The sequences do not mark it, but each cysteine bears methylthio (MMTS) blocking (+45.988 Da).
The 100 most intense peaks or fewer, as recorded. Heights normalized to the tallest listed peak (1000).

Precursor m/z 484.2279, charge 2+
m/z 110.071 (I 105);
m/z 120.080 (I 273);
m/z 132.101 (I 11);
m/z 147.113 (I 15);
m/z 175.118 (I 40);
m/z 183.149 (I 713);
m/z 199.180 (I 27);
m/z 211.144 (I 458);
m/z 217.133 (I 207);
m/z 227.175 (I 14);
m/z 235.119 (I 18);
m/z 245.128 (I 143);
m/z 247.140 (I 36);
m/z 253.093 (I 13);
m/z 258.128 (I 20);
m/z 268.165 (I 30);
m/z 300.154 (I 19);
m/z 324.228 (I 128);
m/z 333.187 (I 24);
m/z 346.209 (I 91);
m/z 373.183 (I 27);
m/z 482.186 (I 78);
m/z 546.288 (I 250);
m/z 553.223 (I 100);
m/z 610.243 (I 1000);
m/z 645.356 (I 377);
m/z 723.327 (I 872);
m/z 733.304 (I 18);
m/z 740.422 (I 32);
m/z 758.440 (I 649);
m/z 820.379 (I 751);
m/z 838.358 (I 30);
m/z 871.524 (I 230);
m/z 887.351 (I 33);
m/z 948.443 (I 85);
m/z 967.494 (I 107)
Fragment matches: 175.12 is y(1), 333.19 is y(3), 482.19 is y(4), 553.22 is y(5), 610.24 is y(6), 723.33 is y(7), 820.38 is y(8), 245.13 is b(2), 217.13 is a(2), 183.15 is internal-PL-CO, 211.14 is internal-PL, 268.17 is internal-PLG, 120.08 is immonium F
Candidate: FPLGACGTR
Match probability: 99%
Chemical formula: C41H66N12O11S2 | Intensity explained: 67% | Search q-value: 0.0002 | Source protein: Zona pellucida sperm-binding protein 4 (ZP4, A0AAD8G097) | Location: 263-271 | Neutral mass: 966.441 Da

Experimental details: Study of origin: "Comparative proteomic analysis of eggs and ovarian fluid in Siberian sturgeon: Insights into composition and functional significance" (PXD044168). The biological source of the sample is Acipenser baerii. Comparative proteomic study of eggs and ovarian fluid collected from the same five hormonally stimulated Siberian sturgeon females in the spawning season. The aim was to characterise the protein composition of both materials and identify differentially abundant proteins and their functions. The protease here was trypsin. Instrument for these spectra: Orbitrap Exploris 480.